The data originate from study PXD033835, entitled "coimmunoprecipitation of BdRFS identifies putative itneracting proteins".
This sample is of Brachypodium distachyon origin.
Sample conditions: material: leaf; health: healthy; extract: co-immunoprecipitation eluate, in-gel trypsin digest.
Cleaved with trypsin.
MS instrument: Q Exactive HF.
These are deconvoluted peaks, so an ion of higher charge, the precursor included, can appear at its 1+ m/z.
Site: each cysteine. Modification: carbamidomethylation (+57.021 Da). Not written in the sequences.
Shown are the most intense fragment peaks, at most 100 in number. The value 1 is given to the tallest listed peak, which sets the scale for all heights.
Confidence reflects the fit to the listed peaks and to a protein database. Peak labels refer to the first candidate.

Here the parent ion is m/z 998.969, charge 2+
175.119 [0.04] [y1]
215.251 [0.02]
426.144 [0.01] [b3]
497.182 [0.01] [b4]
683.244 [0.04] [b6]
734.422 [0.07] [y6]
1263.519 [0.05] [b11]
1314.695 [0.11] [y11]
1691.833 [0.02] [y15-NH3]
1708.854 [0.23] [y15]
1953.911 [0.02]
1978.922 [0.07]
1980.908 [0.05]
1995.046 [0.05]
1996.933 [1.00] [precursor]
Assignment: (ac)-MDHAADAHRTDLMTITR [0.90]
PTMs: acetylation on the N-terminus
Monoisotopic mass: 1995.9255 Da
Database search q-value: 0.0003